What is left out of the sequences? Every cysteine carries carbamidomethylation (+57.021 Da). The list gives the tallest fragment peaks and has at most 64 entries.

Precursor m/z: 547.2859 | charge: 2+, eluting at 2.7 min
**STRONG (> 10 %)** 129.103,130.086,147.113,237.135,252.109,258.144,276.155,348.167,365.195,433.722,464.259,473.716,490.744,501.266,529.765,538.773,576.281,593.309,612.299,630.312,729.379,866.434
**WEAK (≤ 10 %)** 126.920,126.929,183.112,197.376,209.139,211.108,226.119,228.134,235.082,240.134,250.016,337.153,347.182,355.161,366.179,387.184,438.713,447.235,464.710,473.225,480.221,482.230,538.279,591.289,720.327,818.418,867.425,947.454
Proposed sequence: LNHVEPQEK 99%
Chemical formula: C47H76N14O16; Theoretical neutral mass: 1092.5564 Da; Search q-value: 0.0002
Identified fragments:
- 129.103: y1-H2O
- 130.086: y1-NH3
- 147.113: y1
- 209.139: HV-CO internal
- 211.108: b2-NH3
- 226.119: PQ internal
- 228.134: b2
- 237.135: HV internal
- 252.109: NH internal
- 258.144: y2-H2O
- 276.155: y2
- 337.153: EPQ-H2O internal
- 347.182: b3-H2O
- 348.167: b3-NH3
- 355.161: EPQ internal
- 365.195: b3
- 366.179: HVE internal
- 387.184: y3-NH3
- 433.722: y7^2
- 447.235: b4-NH3
- 464.259: b4
- 480.221: NHVE internal
- 482.230: y8-NH3^2
- 490.744: y8^2
- 501.266: y4
- 538.279: p-H2O^2
- 538.773: p-NH3^2
- 576.281: b5-NH3
- 593.309: b5
- 612.299: y5-H2O
- 630.312: y5
- 729.379: y6
- 818.418: b7
- 866.434: y7
- 947.454: b8

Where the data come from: The protease here was trypsin. The fragmentation method was HCD.